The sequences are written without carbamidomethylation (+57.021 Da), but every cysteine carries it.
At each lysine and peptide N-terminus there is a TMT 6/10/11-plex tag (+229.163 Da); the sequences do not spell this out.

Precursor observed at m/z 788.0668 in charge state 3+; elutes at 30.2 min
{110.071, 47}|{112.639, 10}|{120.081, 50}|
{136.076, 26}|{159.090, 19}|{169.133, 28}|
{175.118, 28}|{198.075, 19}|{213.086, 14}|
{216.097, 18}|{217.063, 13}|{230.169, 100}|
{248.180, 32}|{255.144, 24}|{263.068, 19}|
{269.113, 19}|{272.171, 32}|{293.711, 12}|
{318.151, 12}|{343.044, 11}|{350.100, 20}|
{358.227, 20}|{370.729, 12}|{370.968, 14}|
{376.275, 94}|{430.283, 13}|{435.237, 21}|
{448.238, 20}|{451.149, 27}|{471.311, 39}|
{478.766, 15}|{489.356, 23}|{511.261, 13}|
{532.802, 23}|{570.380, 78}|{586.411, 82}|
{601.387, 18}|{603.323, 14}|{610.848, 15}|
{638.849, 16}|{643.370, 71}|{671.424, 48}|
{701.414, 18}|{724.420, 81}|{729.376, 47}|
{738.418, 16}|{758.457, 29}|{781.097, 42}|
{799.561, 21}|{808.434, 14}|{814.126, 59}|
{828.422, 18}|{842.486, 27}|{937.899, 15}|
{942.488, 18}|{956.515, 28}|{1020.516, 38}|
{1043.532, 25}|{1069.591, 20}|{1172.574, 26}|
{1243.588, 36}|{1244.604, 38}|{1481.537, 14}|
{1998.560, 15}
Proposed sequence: QLVTSM(+15.99)DVAETNVFFYPR - 99%
Modified residues: oxidation on M6 | Elemental formula: C104[13C]4H165N24[15N]O32S | Precursor mass error: -3.9 ppm | Organism: Gallus gallus
Fragment matches:
- 120.081: imm F
- 136.076: imm Y
- 175.118: y1
- 230.169: tag ion
- 255.144: y2-NH3
- 272.171: y2
- 350.100: SM(+15.99)D internal
- 358.227: b1
- 435.237: y3
- 451.149: TSM(+15.99)D internal
- 471.311: b2
- 570.380: b3
- 671.424: b4
- 729.376: y5
- 758.457: b5
- 942.488: y7
- 956.515: b7-CH4SO
- 1020.516: b7
- 1043.532: y8
- 1172.574: y9
- 1243.588: y10

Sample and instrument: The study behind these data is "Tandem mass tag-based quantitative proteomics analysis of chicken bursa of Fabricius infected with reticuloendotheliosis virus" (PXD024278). The sample is from Gallus gallus. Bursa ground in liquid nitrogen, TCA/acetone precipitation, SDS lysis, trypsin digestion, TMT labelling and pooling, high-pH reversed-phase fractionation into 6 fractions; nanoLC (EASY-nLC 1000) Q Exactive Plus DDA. Conditions of this sample: strain: specific-pathogen-free chicken; material: bursa of Fabricius; fraction: 8. The proteins had been digested by trypsin. Measured on Q Exactive Plus (HCD).